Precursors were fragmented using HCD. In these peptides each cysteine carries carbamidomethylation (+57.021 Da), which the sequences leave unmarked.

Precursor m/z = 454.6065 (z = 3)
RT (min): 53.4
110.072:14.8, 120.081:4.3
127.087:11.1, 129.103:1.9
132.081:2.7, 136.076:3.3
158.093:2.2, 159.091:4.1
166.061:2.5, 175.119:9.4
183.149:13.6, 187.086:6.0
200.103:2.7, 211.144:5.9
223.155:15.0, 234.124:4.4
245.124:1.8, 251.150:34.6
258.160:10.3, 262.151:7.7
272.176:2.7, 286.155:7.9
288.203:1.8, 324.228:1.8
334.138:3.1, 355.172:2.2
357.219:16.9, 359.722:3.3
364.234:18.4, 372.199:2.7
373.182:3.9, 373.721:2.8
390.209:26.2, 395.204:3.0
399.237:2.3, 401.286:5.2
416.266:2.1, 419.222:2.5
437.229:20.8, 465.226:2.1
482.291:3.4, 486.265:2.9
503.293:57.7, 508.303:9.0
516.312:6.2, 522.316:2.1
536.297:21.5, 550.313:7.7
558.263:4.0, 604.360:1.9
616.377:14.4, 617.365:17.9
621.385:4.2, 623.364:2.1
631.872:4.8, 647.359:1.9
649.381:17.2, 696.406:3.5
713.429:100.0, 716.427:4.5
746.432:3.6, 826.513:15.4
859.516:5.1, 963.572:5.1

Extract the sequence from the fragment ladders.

Precursor neutral mass is 1360.798 Da (m/z 454.6065, charge state 3+).

y series from the C-terminal end, starting value H2O + H+ (19.018):
y1 175.119: +156.101 = R
y2 262.151: +87.032 = S
y3 390.209: +128.058 = Q
y4 503.293: +113.084 = L/I
y5 616.377: +113.084 = L/I
y6 713.429: +97.052 = P
y7 826.513: +113.084 = L/I
y8 963.572: +137.059 = H
Step from the final y ion to the whole peptide (MH+): 398.23 = an unresolved gap

b series, read from the N-terminus, starting from a proton (1.007):
b2 286.155: +285.148 = a gap consistent with E + R, or V + W
b3 399.237: +113.082 = L/I
b4 536.297: +137.060 = H
b5 649.381: +113.084 = L/I
b6 746.432: +97.051 = P
b7 859.516: +113.084 = L/I

From these steps alone: [gap 285.148]LHLPLLQSR. Mass does not tell L from I, so L stands for either.

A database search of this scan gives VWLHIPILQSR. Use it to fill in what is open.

285.148: VW, 285.148 by calculation
Its calculated mass is 1360.798 Da, and the precursor gives 1360.798.

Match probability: 99%
Labelled peaks: 175.119 is y1 +R, 262.151 is y2 +S, 390.209 is y3 +Q, 503.293 is y4 +L, 616.377 is y5 +I, 713.429 is y6 +P, 357.219 is y6^2, 826.513 is y7 +I, 963.572 is y8 +H, 482.291 is y8^2, 631.872 is y10^2 +WL, 286.155 is b2 +VW, 399.237 is b3 +L, 536.297 is b4 +H, 649.381 is b5 +I, 746.432 is b6 +P, 373.721 is b6^2, 859.516 is b7 +I, 158.093 is y1-NH3, 245.124 is y2-NH3, 372.199 is y3-H2O, 373.182 is y3-NH3, 486.265 is y4-NH3, 696.406 is y6-NH3, 623.364 is y10-NH3^2, 258.160 is a2, 508.303 is a4, 621.385 is a5, 183.149 is int(IP-CO), 211.144 is int(IP), 223.155 is int(LH-CO), 251.150 is int(LH), 324.228 is int(IPI), 364.234 is int(LHI), 437.229 is int(WLH), 550.313 is int(WLHI), 110.072 is immonium H, 159.091 is immonium W